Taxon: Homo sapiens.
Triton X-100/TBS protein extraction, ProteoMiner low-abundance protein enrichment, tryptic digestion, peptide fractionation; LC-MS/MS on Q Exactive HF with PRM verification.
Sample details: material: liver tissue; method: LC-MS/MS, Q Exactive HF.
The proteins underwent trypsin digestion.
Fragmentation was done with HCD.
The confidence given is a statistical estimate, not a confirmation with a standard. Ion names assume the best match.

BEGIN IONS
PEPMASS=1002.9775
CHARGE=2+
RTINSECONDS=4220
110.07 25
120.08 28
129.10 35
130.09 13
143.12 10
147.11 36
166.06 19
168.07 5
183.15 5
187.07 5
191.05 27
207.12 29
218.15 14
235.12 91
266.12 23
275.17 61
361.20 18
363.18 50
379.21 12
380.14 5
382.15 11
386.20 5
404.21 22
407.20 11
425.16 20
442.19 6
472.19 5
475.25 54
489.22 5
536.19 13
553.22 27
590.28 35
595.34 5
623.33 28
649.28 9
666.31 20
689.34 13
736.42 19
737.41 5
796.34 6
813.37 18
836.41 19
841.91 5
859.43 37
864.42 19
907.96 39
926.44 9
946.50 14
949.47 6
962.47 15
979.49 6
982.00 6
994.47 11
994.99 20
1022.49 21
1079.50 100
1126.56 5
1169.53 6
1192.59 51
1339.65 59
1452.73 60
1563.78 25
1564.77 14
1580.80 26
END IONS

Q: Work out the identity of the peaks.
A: 1079.50 = y11, 235.12 = internal-PH, 275.17 = y3, 1452.73 = y14, 1339.65 = y13, 475.25 = y5, 1192.59 = y12, 363.18 = internal-PHQ, 907.96 = y17^2, 859.43 = y16^2, 147.11 = y1, 129.10 = y1-H2O, 590.28 = y6, 207.12 = internal-PH-CO, 623.33 = internal-PHQLF, 120.08 = imm F, 191.05 = b1, 553.22 = b4, 1580.80 = y15, 110.07 = imm H, 1563.78 = y15-NH3, 266.12 = internal-HQ, 404.21 = y4, 1022.49 = y10, 666.31 = b5, 425.16 = b3, 736.42 = internal-PHQLFI, 836.41 = y8, 813.37 = b6, 218.15 = y2, 130.09 = y1-NH3, 536.19 = b4-NH3, 689.34 = y7, 379.21 = internal-HQL, 994.47 = parent-NH3^2, 649.28 = b5-NH3, 1169.53 = b10, 796.34 = b6-NH3, 187.07 = internal-GE, 386.20 = y4-H2O, 489.22 = b4-CH4SO

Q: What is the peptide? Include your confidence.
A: [+43.0058]-M[+15.9949]PHQLFIGGEFVDAEGAK
How sure: very strong, 99%

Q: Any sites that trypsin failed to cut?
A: None present.